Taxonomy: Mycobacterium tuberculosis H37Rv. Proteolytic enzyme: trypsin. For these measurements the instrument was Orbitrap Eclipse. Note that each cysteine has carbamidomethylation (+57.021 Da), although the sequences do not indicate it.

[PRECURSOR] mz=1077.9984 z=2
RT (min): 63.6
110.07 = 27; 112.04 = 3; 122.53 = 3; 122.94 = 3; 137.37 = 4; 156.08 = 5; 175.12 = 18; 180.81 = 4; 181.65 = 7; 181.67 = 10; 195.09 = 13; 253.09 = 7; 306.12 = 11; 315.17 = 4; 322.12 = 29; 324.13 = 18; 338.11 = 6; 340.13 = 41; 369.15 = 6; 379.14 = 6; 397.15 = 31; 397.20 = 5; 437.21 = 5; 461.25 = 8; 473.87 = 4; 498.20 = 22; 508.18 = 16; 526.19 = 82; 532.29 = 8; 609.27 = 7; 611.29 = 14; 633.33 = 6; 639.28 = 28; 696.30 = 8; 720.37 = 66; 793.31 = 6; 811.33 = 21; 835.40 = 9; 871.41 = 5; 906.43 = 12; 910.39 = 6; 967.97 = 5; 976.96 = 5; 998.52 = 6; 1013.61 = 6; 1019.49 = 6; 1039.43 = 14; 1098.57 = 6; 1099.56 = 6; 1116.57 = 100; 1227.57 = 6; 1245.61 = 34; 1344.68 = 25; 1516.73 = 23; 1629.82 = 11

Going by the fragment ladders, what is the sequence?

Precursor record: m/z 1077.9984 | charge 2+ | neutral mass 2153.982 Da.

Start at 19.018 (water plus a proton) and follow the y series from the C-terminus:
y1 175.12: +156.10 = R
y ion 461.25: +286.13 = an open gap
y ion 532.29: +71.04 = A
y ion 633.33: +101.04 = T
y ion 720.37: +87.04 = S
y ion 835.40: +115.03 = D
y ion 906.43: +71.03 = A
y ion 1116.57: +210.14 = a gap that could be L/I + P
y ion 1245.61: +129.04 = E
y ion 1344.68: +99.07 = V
y ion 1516.73: +172.05 = a gap that could be D + G
y ion 1629.82: +113.09 = L/I
Delta (MH+ - last y): 525.17 = an open gap

The b series is read from the N-terminus and starts from a proton (1.007):
b ion 340.13: +339.12 = an open gap
b ion 397.15: +57.02 = G
b ion 526.19: +129.04 = E
b ion 639.28: +113.09 = L/I
b ion 696.30: +57.02 = G
b ion 811.33: +115.03 = D
b ion 910.39: +99.06 = V
b ion 1039.43: +129.04 = E

Together the steps give <339.12>GELGDVE<210.14>ADSTA<286.13>R, with each open stretch written as its mass. Mass does not tell L from I, so L stands for either.

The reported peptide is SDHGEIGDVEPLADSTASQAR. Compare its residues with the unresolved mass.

SDH accounts for the 339.12 gap (calc. 339.118).
PL accounts for the 210.14 gap (calc. 210.137).
SQA accounts for the 286.13 gap (calc. 286.128).
Whole peptide: calculated 2153.983 Da, measured 2153.982.

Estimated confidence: very strong
Peak annotations: 110.07 = immonium H, 175.12 = y1, 195.09 = internal-HG, 253.09 = internal-DH, 306.12 = internal-HGE-H2O, 322.12 = b3-H2O, 324.13 = internal-HGE, 340.13 = b3, 369.15 = a4, 379.14 = b4-H2O, 397.15 = b4, 437.21 = internal-HGEI, 461.25 = y4, 498.20 = a5, 508.18 = b5-H2O, 526.19 = b5, 532.29 = y5, 633.33 = y6, 639.28 = b6, 696.30 = b7, 720.37 = y7, 793.31 = b8-H2O, 811.33 = b8, 835.40 = y8, 906.43 = y9, 910.39 = b9, 967.97 = y19-H2O^2, 1039.43 = b10, 1116.57 = y11, 1245.61 = y12, 1344.68 = y13, 1516.73 = y15, 1629.82 = y16